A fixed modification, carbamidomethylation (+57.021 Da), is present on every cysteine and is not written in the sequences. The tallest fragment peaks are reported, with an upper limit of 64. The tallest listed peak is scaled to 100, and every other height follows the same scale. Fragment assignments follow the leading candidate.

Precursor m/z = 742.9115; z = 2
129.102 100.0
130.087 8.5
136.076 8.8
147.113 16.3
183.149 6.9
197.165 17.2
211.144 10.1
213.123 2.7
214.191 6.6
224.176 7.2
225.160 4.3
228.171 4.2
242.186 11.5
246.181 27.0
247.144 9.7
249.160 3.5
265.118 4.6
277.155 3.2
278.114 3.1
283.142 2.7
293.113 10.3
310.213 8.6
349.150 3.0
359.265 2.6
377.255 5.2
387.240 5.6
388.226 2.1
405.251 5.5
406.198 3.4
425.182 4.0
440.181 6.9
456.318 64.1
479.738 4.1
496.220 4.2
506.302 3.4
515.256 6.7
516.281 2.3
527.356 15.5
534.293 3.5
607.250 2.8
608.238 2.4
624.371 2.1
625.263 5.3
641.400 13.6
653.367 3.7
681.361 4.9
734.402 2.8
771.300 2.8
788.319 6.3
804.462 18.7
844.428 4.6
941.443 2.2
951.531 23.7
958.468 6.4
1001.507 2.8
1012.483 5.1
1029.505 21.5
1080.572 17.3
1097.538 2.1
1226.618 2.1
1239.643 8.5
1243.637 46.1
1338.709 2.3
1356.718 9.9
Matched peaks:
147.11,y1
246.18,y2
359.27,y3
456.32,y4
527.36,y5
641.40,y6
804.46,y7
951.53,y8
1080.57,y9
1243.64,y10
1356.72,y11
242.19,b2
405.25,b3
534.29,b4
681.36,b5
844.43,b6
958.47,b7
479.74,b7++
1029.51,b8
515.26,b8++
1239.64,b10
1338.71,b11
129.10,y1-H2O
130.09,y1-NH3
228.17,y2-H2O
624.37,y6-NH3
1226.62,y10-NH3
224.18,b2-H2O
225.16,b2-NH3
387.24,b3-H2O
388.23,b3-NH3
516.28,b4-H2O
941.44,b7-NH3
1012.48,b8-NH3
214.19,a2
377.26,a3
653.37,a5
1001.51,a8
734.40,p-NH3++
183.15,PI-CO internal
211.14,PI internal
249.16,IY-CO internal
265.12,YE-CO internal
277.16,IY internal
278.11,YN internal
283.14,NAP internal
293.11,YE internal
310.21,PIV internal
349.15,YNA internal
406.20,IYE internal
425.18,FYN internal
440.18,YEF internal
496.22,FYNA internal
136.08,Imm-Y
Interpretation: KIYEFYNAPIVK [firm, 99%]
Mods: none
Calculated monoisotopic mass: 1483.8075 Da
Matched intensity: 91%

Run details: Recorded for this sample: run type: standard. Ions fragmented via HCD. No biological sample was used; the peptides were synthesised.